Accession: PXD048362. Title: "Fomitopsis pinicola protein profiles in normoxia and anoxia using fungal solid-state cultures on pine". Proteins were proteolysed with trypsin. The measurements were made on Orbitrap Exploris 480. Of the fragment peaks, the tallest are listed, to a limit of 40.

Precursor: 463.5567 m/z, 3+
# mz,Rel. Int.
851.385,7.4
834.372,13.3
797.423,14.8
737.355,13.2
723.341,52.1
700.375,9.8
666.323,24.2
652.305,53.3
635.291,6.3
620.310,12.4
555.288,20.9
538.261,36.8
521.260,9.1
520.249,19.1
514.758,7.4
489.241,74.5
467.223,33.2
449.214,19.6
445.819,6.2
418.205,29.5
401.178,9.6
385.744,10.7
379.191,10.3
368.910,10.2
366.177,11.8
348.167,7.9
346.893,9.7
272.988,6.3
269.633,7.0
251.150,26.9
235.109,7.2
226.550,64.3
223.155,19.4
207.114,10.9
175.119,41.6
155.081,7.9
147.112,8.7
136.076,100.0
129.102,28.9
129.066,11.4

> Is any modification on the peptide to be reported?
Modifications to report: none.

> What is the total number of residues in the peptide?
12 residues in total.

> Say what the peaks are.
m/z 175.119: y1
m/z 418.205: y3
m/z 489.241: y4
m/z 652.305: y5
m/z 723.341: y6
m/z 251.150: b2
m/z 366.177: b3
m/z 467.223: b4
m/z 538.261: b5
m/z 269.633: b5^2
m/z 666.323: b6
m/z 737.355: b7
m/z 401.178: y3-NH3
m/z 834.372: y7-NH3
m/z 348.167: b3-H2O
m/z 449.214: b4-H2O
m/z 520.249: b5-H2O
m/z 223.155: a2
m/z 207.114: int(AY-CO)
m/z 235.109: int(AY)
m/z 136.076: imm. Y

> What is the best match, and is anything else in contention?
HIDTAQAYANER
How sure: 0.99

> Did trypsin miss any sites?
None were missed.

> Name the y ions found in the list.
y1, y3, y4, y5 and y6.

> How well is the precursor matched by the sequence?
Theoretical m/z = 463.5566, thus error = +0.2 ppm.

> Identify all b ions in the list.
b2, b3, b4, b5, b6 and b7.